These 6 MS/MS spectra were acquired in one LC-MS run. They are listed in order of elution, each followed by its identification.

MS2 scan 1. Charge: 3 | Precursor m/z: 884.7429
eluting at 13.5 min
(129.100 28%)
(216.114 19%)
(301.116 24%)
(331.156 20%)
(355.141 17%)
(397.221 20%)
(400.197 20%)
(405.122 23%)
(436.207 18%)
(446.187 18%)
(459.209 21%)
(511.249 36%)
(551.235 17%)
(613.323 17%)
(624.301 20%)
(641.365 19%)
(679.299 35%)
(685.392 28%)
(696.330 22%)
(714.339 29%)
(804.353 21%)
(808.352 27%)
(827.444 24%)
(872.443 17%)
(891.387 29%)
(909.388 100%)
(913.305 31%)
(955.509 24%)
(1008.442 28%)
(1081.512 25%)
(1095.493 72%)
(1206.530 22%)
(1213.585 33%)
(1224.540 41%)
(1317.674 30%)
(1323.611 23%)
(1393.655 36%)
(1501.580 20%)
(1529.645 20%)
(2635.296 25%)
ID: WKVDNALQSGNSQESVTEQDSKDS (strong)
Modifications: none
Mass error: +4.6 ppm
Measured neutral mass: 2651.207 Da
Peak annotations:
  436.207 y4
  551.235 y5
  679.299 y6
  808.352 y7
  909.388 y8
  1008.442 y9
  1095.493 y10
  1224.540 y11
  827.444 b7
  955.509 b8
  1213.585 b11
  872.443 b16++
  331.156 y3-H2O
  891.387 y8-H2O
  446.187 y8-H2O++
  1206.530 y11-H2O
  397.221 b3-NH3
  301.116 int. DNA

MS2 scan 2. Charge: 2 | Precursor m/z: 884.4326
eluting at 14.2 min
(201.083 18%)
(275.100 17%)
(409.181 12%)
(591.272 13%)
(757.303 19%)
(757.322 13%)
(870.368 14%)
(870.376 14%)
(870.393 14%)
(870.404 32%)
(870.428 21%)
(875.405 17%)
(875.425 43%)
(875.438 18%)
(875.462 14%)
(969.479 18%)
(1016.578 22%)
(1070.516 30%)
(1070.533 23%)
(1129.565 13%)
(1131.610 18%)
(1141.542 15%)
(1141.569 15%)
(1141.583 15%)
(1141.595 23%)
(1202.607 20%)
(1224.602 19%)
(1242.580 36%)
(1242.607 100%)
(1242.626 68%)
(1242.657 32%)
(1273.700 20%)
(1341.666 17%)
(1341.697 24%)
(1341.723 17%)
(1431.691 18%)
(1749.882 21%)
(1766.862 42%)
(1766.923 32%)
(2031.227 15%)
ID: EPAEVTATVLASRDDHG (strong)
Modifications: none
Mass error: +4.0 ppm
Protein match: Intercellular adhesion molecule 3 (ICAM3, P32942)
Organism: Homo sapiens
Measured neutral mass: 1766.851 Da
Peak annotations:
  757.322 y7
  870.404 y8
  969.479 y9
  1070.516 y10
  1141.569 y11
  1242.607 y12
  1341.666 y13
  1224.602 y12-H2O
  875.425 precursor-H2O++

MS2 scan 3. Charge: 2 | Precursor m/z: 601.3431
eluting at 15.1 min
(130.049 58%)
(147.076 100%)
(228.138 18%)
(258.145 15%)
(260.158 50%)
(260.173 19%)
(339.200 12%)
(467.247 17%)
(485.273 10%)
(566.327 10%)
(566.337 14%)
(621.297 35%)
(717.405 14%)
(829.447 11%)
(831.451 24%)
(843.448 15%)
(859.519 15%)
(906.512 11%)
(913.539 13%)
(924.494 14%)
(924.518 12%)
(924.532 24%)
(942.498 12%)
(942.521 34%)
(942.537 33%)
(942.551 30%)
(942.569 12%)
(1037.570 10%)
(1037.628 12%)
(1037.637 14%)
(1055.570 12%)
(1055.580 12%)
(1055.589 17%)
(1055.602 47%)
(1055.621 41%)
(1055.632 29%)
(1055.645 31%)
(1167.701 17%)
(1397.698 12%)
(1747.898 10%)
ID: EKAGVVSTGLIQ (strong)
Modifications: none
Mass error: +0.2 ppm
Measured neutral mass: 1200.672 Da
Peak annotations:
  147.076 y1
  260.158 y2
  717.405 y7
  258.145 b2
  485.273 b5
  829.447 b9
  942.521 b10
  1055.602 b11
  130.049 y1-NH3
  566.327 b6-H2O
  924.518 b10-H2O

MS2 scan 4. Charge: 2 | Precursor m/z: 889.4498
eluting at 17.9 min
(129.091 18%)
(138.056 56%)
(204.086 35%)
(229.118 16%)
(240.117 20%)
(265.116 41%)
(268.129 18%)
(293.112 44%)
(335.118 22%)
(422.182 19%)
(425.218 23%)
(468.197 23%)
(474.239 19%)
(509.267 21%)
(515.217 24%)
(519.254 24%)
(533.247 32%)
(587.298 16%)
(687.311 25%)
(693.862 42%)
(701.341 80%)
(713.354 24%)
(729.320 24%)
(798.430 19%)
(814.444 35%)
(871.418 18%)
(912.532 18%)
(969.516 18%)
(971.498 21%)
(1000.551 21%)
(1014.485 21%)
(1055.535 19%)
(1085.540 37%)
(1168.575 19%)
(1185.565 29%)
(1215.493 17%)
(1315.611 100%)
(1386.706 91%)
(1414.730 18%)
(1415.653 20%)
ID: YEVPTSTSVLPAKQEE (strong)
Modifications: none
Mass error: +3.9 ppm
Protein match: Ectonucleoside triphosphate diphosphohydrolase 7 (ENTPD7, Q9NQZ7)
Organism: Homo sapiens
Measured neutral mass: 1776.885 Da
Peak annotations:
  533.247 y4
  701.341 y6
  814.444 y7
  1386.706 y13
  693.862 y13++
  293.112 b2
  265.116 a2

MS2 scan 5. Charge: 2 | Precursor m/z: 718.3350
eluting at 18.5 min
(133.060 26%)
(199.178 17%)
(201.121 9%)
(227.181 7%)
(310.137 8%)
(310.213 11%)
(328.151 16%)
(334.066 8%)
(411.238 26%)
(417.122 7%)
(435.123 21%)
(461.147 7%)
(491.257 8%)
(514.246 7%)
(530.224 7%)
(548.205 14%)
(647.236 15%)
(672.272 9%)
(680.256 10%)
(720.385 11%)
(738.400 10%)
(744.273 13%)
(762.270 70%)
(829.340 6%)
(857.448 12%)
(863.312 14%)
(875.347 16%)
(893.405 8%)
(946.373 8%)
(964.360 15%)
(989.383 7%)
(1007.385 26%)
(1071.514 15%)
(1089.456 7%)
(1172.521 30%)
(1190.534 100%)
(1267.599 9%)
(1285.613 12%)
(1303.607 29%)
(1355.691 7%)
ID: IITTPTETCDDIN (strong)
Modifications: none
Mass error: +0.4 ppm
Protein match: Adhesion G protein-coupled receptor E5 (ADGRE5, P48960)
Organism: Homo sapiens
Measured neutral mass: 1434.655 Da
Peak annotations:
  133.060 y1
  680.256 y6
  1007.385 y9
  857.448 b8
  1190.534 b11
  1303.607 b12
  989.383 y9-H2O
  310.213 b3-H2O
  738.400 b7-H2O
  1172.521 b11-H2O
  1285.613 b12-H2O
  199.178 a2
  310.137 int. PTE-H2O
  328.151 int. PTE
  647.236 int. PTETCD

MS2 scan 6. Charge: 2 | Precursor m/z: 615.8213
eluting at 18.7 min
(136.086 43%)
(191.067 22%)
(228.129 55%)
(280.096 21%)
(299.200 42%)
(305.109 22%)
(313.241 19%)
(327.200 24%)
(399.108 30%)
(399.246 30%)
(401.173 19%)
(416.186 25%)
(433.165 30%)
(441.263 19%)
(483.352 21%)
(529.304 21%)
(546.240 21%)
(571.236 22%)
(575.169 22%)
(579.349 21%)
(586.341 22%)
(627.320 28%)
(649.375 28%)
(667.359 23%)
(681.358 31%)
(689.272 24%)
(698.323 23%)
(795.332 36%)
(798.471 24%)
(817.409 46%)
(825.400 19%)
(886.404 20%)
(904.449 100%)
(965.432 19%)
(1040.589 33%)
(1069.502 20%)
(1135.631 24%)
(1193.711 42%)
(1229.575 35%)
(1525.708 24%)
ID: AGVVSTGLIQNGD (strong)
Modifications: none
Mass error: +2.3 ppm
Measured neutral mass: 1229.628 Da
Peak annotations:
  191.067 y2
  305.109 y3
  433.165 y4
  817.409 y8
  904.449 y9
  327.200 b4
  798.471 b9
  1040.589 b11

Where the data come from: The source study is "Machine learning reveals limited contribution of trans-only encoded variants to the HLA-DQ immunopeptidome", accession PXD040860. Organism: Homo sapiens. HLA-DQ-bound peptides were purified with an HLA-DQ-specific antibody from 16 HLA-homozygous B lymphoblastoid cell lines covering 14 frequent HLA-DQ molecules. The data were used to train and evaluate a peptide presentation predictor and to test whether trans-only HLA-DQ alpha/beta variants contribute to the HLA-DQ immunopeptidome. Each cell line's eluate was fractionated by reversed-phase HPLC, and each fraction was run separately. Experimental condition: run type: fraction series; strain: IHW09052; material: HLA-homozygous B lymphoblastoid cells; medium: RPMI with 15% fetal bovine serum and sodium pyruvate; extract: HLA-DQ-bound peptides (SPVL3 antibody affinity eluate); fraction: RP-HPLC fraction 19. No enzymatic digestion preceded the measurement of these peptides. What were the spectra measured on? TripleTOF 5600.